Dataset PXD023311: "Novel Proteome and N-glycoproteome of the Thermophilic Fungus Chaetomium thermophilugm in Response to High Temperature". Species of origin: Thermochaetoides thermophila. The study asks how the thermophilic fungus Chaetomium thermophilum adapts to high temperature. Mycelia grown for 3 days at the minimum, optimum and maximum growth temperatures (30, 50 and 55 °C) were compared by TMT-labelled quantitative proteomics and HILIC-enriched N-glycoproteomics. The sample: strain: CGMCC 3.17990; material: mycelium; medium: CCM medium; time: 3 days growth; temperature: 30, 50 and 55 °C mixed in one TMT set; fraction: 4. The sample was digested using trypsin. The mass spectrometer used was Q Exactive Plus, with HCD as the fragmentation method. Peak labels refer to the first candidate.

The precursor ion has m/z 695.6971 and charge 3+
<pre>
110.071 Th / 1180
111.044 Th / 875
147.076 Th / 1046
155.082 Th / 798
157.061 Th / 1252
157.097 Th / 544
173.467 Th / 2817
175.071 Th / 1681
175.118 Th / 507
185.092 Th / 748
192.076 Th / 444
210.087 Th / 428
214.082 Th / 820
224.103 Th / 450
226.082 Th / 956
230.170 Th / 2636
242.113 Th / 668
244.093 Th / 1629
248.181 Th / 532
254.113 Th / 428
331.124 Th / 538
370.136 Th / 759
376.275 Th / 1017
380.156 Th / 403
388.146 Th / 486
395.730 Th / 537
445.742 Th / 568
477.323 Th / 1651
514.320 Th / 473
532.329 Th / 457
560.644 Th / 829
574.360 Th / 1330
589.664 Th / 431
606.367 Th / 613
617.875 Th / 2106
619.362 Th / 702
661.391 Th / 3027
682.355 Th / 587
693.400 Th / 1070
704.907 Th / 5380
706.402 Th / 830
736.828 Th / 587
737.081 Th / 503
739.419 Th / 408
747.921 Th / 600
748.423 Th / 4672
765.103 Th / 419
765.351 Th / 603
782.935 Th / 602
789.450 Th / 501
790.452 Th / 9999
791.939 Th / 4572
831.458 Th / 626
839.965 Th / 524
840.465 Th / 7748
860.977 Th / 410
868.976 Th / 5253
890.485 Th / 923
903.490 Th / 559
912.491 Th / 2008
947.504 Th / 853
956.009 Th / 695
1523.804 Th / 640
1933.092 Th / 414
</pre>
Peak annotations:
376.275	y1
477.323	y2
606.367	y3
693.400	y4
790.452	y5
395.730	y5(2+)
574.360	y6(2+)
617.875	y7(2+)
661.391	y8(2+)
704.907	y9(2+)
748.423	y10(2+)
791.939	y11(2+)
840.465	y12(2+)
868.976	y13(2+)
912.491	y14(2+)
956.009	y15(2+)
175.071	b2
739.419	y10-H2O(2+)
782.935	y11-H2O(2+)
831.458	y12-H2O(2+)
903.490	y14-H2O(2+)
157.061	b2-H2O
244.093	b3-H2O
331.124	b4-H2O
388.146	b5-H2O
147.076	a2
155.082	int GP
157.097	int PS-CO
185.092	int PS
224.103	int SGP-H2O
242.113	int SGP
514.320	int SSK(+229.16)-H2O
532.329	int SSK(+229.16)
619.362	int SSSK(+229.16)
230.170	whole tag
First choice: SSSSGPSSSSSK(+229.16)PSETK(+229.16)
Match probability: 0.99
Formula: C79[13C]8H147N21[15N]2O35 | Precursor error: +2.7 ppm | Bonds covered: 15 of 16 | Protein's organism: Chaetomium thermophilum | Observed mass: 2084.069 Da | Stretches of unproven order: none